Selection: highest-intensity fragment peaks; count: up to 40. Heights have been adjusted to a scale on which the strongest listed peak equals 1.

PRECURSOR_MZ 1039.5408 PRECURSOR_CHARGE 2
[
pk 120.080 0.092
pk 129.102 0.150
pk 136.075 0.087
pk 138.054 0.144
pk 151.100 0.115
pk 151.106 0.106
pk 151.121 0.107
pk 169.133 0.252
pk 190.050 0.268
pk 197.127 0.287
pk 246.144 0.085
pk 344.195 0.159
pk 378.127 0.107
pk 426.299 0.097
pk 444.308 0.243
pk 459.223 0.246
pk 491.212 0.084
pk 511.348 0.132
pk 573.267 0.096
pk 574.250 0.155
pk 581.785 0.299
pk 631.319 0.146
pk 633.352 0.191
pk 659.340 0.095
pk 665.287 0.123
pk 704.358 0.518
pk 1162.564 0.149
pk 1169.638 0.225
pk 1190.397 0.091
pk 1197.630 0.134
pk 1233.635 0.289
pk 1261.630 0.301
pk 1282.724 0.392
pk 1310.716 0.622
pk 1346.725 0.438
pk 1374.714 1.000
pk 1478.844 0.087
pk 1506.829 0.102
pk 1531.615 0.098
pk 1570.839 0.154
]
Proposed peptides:
* M[+15.9949]AYPRISVNNVLPVFDNL 0.90
Chemical formula: C94H148N24O27S; Calculated mass: 2077.0666 Da; Precursor error: +0.2 ppm; Matched intensity: 59%; Cleavages seen: 5 of 17; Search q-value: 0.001; Taxon: Homo sapiens; Neutral mass: 2077.067 Da; Stretches of unproven order: M1-N10, P13-V14, F15-D16, N17-L18
Fragment ions: 120.08 = immonium F; 136.08 = immonium Y; 246.14 = y2; 344.20 = int. PVF; 459.22 = int. PVFD; 491.21 = y4-NH3; 573.27 = b10-NH3²⁺; 581.79 = b10²⁺; 631.32 = b11²⁺; 704.36 = y6; 1162.56 = b10; 1197.63 = b11-CH4SO; 1233.64 = a11; 1261.63 = b11; 1310.72 = b12-CH4SO; 1346.73 = a12; 1374.71 = b12; 1506.83 = b14-CH4SO; 1570.84 = b14

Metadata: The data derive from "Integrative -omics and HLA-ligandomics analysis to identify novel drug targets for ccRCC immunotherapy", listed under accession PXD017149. The sample was taken from Homo sapiens. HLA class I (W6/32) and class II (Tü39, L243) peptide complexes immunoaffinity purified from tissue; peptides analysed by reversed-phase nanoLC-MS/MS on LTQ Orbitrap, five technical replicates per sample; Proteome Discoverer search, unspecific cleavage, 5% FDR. Recorded for this sample: material: tumor tissue; clinical group: clear cell renal cell carcinoma; extract: HLA class II peptides (Tü39 and L243 immunoprecipitation). No protease digestion was performed before the peptides were measured. Mass spectrometer LTQ Orbitrap, fragmentation HCD.